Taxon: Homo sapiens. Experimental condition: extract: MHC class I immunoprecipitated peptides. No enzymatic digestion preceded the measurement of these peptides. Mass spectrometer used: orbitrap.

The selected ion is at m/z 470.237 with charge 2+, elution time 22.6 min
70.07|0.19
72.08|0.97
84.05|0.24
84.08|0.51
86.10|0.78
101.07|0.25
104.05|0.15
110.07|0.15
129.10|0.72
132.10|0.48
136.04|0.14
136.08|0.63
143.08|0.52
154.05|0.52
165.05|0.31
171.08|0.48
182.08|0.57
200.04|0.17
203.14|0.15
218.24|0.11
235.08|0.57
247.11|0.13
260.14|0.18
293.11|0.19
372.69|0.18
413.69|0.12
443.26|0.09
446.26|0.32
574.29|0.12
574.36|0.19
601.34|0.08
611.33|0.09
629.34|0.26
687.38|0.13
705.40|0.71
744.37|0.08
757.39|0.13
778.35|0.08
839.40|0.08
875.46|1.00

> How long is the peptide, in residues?
The peptide has 8 residues.

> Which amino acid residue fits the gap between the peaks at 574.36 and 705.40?
Between the peaks lies a gap of 131.04, matching methionine (M), for which the residue mass is 131.04.

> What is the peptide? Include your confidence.
SM(+15.99)MKKDAL
Confidence: 0.99

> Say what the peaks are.
132.10 y1, 203.14 y2, 446.26 y4, 574.36 y5, 705.40 y6, 235.08 b2, 687.38 y6-18, 171.08 b2-64, 744.37 b7-64, 443.26 internal-KKDA, 84.08 Imm-K-17, 86.10 Imm-L/I, 104.05 Imm-M

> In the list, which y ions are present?
y1, y2, y4, y5 and y6.

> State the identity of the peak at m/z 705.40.
That peak, m/z 705.40, is y6: the last 6 residues (MKKDAL), charge 1+.